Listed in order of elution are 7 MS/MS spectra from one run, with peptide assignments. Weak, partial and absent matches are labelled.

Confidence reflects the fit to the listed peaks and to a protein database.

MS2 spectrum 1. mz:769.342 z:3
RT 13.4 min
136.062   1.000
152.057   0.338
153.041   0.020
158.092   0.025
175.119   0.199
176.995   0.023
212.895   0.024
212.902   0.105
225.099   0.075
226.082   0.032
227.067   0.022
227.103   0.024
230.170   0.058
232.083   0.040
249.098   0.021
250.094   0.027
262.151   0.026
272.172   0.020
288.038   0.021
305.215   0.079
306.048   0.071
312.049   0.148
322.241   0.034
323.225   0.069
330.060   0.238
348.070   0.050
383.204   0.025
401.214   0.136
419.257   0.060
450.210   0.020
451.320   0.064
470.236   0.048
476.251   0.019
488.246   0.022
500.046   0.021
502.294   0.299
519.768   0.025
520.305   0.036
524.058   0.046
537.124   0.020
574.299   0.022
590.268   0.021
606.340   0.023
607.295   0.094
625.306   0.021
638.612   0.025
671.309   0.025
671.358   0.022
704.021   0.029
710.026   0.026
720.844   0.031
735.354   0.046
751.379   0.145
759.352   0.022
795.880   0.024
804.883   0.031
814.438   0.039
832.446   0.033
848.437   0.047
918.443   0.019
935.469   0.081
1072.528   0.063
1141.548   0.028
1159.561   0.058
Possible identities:
1. [+304.2071]-NT[+79.9663]PSQHSHSIQHS[+79.9663]PER	60%
2. [+304.2071]-NTPS[+79.9663]QHSHSIQHS[+79.9663]PER	30%
3. [+304.2071]-NTPSQHS[+79.9663]HSIQHS[+79.9663]PER	5%
The peaks do not settle the modification site.
Source protein: Bcl-2-associated transcription factor 1 (Bclaf1, Q8K019); Taxon: Mus musculus
Marked peaks (top candidate): y1 = 175.119, y3 = 401.214, b1 = 419.257, y1-NH3 = 158.092, y3-H2O = 383.204, y4-H3PO4 = 470.236, y5-H3PO4 = 607.295, y6-H3PO4 = 735.354, y7-H3PO4 = 848.437, y8-H3PO4 = 935.469, y9-H3PO4 = 1072.528, y10-H3PO4 = 1159.561, y14-H3PO4++ = 804.883, b2-H3PO4 = 502.294, b5-H3PO4 = 814.438, b6-H3PO4++ = 476.251, b7-H3PO4++ = 519.768, int(PSQH) = 450.210, whole tag = 305.215

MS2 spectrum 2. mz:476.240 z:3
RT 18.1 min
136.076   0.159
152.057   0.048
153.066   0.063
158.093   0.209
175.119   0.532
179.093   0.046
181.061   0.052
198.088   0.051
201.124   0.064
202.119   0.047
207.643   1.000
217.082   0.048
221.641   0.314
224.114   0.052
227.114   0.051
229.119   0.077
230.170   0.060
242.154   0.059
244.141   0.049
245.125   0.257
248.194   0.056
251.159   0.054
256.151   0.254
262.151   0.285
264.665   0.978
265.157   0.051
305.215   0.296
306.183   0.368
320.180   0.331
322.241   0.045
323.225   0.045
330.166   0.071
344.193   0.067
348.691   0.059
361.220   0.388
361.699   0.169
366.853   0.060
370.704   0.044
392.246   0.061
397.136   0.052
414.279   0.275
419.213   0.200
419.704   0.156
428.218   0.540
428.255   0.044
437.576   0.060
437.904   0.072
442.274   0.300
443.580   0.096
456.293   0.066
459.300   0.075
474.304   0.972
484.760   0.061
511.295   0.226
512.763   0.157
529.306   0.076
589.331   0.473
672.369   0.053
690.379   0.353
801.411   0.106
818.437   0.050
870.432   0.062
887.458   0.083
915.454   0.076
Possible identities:
1. [+304.2071]-HS[+79.9663]QTDLVSR	99%
Modifications: a TMTpro tag on the N-terminus and phosphorylation on S2; Source protein: Tumor protein p53-inducible protein 11 (Trp53i11, Q4QQM4); Taxon: Mus musculus
Marked peaks: y1 = 175.119, y2 = 262.151, y3 = 361.220, y4 = 474.304, y5 = 589.331, y6 = 690.379, y7 = 818.437, b1 = 442.274, b1++ = 221.641, y1-NH3 = 158.093, y2-H2O = 244.141, y2-NH3 = 245.125, y3-NH3 = 344.193, y4-H2O = 456.293, y6-H2O = 672.369, y7-NH3 = 801.411, y8-H3PO4 = 887.458, b2-H3PO4 = 511.295, b2-H3PO4++ = 256.151, b3-H3PO4++ = 320.180, b4-H3PO4++ = 370.704, b5-H3PO4++ = 428.218, b6-H3PO4++ = 484.760, a1 = 414.279, precursor-H3PO4+++ = 443.580, int(DL-CO) = 201.124, int(TD) = 217.082, int(DL) = 229.119, int(TDL) = 330.166, whole tag = 305.215

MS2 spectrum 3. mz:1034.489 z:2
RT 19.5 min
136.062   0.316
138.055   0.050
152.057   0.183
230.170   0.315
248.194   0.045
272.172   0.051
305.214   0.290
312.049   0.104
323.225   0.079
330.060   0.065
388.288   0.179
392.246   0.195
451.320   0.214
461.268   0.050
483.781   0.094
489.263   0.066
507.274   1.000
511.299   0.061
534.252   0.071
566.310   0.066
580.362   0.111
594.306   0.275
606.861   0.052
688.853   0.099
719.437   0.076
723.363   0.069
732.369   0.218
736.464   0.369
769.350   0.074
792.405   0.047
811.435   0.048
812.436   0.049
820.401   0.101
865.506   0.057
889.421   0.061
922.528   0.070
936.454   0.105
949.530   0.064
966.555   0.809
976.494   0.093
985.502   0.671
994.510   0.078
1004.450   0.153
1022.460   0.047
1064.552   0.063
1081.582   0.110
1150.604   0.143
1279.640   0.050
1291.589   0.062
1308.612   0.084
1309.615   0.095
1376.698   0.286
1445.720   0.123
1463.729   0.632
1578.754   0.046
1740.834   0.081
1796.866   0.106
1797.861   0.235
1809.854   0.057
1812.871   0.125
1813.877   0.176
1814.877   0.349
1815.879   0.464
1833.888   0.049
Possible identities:
1. [+304.2071]-SDSPES[+79.9663]DTEREK[+304.2071]	99%
Modifications: a TMTpro tag on the N-terminus, phosphorylation on S6 and a TMTpro tag on K12; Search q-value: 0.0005; Source protein: Pre-mRNA-processing factor 40 homolog A (Prpf40a, Q9R1C7); Taxon: Mus musculus
Marked peaks: y1 = 451.320, y2 = 580.362, y3 = 736.464, y4 = 865.506, y5 = 966.555, y6 = 1081.582, b1 = 392.246, b2 = 507.274, b3 = 594.306, b5 = 820.401, y3-NH3 = 719.437, y5-NH3 = 949.530, y6-NH3 = 1064.552, y7-H3PO4 = 1150.604, y8-H3PO4 = 1279.640, y9-H3PO4 = 1376.698, y9-H3PO4++ = 688.853, y10-H3PO4 = 1463.729, y10-H3PO4++ = 732.369, y11-H3PO4 = 1578.754, b2-H2O = 489.263, b6-H3PO4 = 889.421, b7-H3PO4 = 1004.450, a3 = 566.310, a5 = 792.405, precursor-H3PO4++ = 985.502, whole tag = 305.214

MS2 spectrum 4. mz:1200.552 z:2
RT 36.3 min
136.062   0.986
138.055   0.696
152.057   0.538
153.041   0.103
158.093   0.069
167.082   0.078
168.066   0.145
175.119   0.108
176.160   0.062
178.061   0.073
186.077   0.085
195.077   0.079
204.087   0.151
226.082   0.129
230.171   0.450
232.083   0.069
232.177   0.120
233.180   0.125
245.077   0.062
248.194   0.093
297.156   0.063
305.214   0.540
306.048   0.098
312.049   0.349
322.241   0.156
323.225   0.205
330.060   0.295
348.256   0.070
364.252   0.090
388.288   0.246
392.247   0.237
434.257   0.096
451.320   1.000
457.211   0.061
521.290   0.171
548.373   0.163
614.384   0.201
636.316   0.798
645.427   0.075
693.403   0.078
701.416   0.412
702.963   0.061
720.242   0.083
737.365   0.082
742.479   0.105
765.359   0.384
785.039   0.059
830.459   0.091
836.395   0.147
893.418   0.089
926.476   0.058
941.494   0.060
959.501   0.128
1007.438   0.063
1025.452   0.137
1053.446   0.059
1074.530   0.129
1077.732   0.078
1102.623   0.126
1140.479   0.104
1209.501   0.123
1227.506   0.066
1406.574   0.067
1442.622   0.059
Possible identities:
1. [+304.2071]-SEDEAGC[+57.0215]SSVDEESYK[+304.2071]	99%
Modifications: a TMTpro tag on the N-terminus, carbamidomethylation on C7 and a TMTpro tag on K16; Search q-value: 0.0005; Source protein: Arginine/serine-rich coiled-coil protein 2 (Rsrc2, A2RTL5); Taxon: Mus musculus
Marked peaks: y1 = 451.320, y2 = 614.384, y3 = 701.416, y4 = 830.459, y5 = 959.501, y6 = 1074.530, b1 = 392.247, b2 = 521.290, b3 = 636.316, b4 = 765.359, b5 = 836.395, b6 = 893.418, b7 = 1053.446, b8 = 1140.479, b9 = 1227.506, y5-H2O = 941.494, b9-H2O = 1209.501, a1 = 364.252, a4 = 737.365, a7 = 1025.452, whole tag = 305.214

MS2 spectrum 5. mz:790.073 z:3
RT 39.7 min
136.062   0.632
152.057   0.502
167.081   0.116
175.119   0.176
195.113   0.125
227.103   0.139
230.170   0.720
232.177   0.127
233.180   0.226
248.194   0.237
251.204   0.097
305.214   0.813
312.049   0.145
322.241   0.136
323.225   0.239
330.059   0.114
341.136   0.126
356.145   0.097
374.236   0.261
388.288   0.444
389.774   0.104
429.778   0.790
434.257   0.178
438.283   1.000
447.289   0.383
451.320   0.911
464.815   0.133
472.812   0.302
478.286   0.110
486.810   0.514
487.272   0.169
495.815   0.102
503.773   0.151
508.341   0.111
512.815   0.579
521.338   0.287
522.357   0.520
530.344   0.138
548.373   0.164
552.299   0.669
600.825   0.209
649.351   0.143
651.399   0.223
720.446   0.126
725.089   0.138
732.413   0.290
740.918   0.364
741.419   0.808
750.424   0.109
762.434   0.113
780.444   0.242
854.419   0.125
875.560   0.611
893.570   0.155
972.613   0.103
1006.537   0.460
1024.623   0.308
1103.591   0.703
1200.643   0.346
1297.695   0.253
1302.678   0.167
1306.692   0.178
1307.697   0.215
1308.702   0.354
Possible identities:
1. [+304.2071]-S[+79.9663]K[+304.2071]S[+79.9663]PPPPEEEAK[+304.2071]	99%
Modifications: a TMTpro tag on the N-terminus, phosphorylation on S1, a TMTpro tag on K2, phosphorylation on S3 and a TMTpro tag on K12; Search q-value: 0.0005; Source protein: Heterogeneous nuclear ribonucleoprotein U-like protein 2 (Hnrnpul2, Q00PI9); Taxon: Mus musculus
Marked peaks: y1 = 451.320, y2 = 522.357, y3 = 651.399, y4 = 780.444, y6 = 1006.537, y6++ = 503.773, y7 = 1103.591, y7++ = 552.299, y8 = 1200.643, y8++ = 600.825, y9 = 1297.695, y9++ = 649.351, y4-H2O = 762.434, b3-H3PO4++ = 487.272, int(PEE) = 356.145, whole tag = 305.214

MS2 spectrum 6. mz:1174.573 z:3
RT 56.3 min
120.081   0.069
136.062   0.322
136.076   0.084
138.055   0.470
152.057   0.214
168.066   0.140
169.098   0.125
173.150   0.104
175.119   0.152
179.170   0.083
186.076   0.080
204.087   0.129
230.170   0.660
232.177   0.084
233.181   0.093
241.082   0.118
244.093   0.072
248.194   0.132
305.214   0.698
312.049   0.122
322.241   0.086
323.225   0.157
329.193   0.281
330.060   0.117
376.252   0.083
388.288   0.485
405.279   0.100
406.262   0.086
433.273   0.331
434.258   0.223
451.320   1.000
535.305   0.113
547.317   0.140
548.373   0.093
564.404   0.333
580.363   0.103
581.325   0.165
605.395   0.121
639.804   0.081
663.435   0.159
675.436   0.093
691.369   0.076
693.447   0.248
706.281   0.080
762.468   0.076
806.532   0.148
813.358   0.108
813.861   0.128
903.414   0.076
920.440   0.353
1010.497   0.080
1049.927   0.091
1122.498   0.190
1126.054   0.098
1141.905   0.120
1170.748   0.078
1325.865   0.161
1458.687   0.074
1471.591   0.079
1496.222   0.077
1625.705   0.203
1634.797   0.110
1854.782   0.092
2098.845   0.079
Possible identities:
1. [+304.2071]-QNGSNDSDRYS[+79.9663]DNDEDSK[+304.2071]IELK[+304.2071]	98%
Modifications: a TMTpro tag on the N-terminus, phosphorylation on S11, a TMTpro tag on K18 and a TMTpro tag on K22; Source protein: Lamina-associated polypeptide 2, isoforms beta/delta/epsilon/gamma (Tmpo, Q61029); Taxon: Mus musculus
Marked peaks: y1 = 451.320, y2 = 564.404, y3 = 693.447, y4 = 806.532, y6 = 1325.865, y6++ = 663.435, b1 = 433.273, b2 = 547.317, b4 = 691.369, b6 = 920.440, b8 = 1122.498, b9++ = 639.804, y3-H2O = 675.436, y21-H3PO4++ = 1496.222, b6-NH3 = 903.414, b12-H3PO4 = 1625.705, b12-H3PO4++ = 813.358, b14-H3PO4 = 1854.782, b16-H3PO4 = 2098.845, b16-H3PO4++ = 1049.927, a1 = 405.279, precursor-H3PO4+++ = 1141.905, int(SK[+304.2071]IE) = 762.468, immonium Y = 136.076, whole tag = 305.214, b12-H3PO4++ isotope = 813.861

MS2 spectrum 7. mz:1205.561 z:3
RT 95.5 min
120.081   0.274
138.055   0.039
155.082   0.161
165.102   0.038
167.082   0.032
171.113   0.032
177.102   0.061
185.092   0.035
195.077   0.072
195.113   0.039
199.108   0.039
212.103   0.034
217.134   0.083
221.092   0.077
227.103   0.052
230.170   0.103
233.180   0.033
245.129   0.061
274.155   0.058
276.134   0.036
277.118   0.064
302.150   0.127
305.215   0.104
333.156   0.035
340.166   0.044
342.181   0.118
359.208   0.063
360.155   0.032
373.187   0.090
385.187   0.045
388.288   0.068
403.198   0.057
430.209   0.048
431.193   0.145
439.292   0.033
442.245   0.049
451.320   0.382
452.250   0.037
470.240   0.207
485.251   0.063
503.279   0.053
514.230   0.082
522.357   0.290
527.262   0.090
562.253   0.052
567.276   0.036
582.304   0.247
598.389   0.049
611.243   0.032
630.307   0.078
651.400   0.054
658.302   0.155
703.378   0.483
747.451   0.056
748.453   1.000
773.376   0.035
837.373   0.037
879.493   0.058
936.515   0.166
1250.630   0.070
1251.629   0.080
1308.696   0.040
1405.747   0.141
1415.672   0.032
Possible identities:
1. [+304.2071]-M[+15.9949]DS[+79.9663]SNTQGIENPGFETTPPFQGMPEAK[+304.2071]	35%
2. [+304.2071]-M[+15.9949]DSS[+79.9663]NTQGIENPGFETTPPFQGMPEAK[+304.2071]	35%
3. [+304.2071]-M[+15.9949]DSSNT[+79.9663]QGIENPGFETTPPFQGMPEAK[+304.2071]	20%
The peaks do not settle the modification site.
Source protein: V-set immunoregulatory receptor (Vsir, A0A171EBK7); Taxon: Mus musculus
Marked peaks (top candidate): y1 = 451.320, y2 = 522.357, y3 = 651.400, y4 = 748.453, y5 = 879.493, y6 = 936.515, y9 = 1308.696, y10 = 1405.747, y10++ = 703.378, b1 = 452.250, b2 = 567.276, b2-CH4SO = 503.279, b5-H3PO4 = 837.373, int(PG) = 155.082, int(GI) = 171.113, int(PP) = 195.113, int(TP) = 199.108, int(NP) = 212.103, int(PF-CO) = 217.134, int(PE) = 227.103, int(PF) = 245.129, int(FQ) = 276.134, int(FE) = 277.118, int(PGF) = 302.150, int(FQG) = 333.156, int(PPF) = 342.181, int(PFQ) = 373.187, int(PFQG) = 430.209, int(PGFE) = 431.193, int(PPFQ) = 470.240, int(PPFQG) = 527.262, int(PPFQGM) = 658.302, immonium F = 120.081, whole tag = 305.215

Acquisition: Source organism: Mus musculus. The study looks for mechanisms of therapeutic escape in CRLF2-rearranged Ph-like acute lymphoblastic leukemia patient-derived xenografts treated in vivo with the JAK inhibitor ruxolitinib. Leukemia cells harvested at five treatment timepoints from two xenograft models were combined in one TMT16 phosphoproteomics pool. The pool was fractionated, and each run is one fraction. Sample conditions: run type: fraction series; material: leukemia cells from xenograft; health: CRLF2-rearranged Ph-like B-cell acute lymphoblastic leukemia; treatment: ruxolitinib in vivo; extract: TiO2 phosphopeptide enrichment; mixed channels: ruxolitinib 0, 3, 7, 28, 56 days in two xenograft models; fraction: 7. Protein cleavage by trypsin. Recorded with HCD fragmentation (instrument: Q Exactive HF).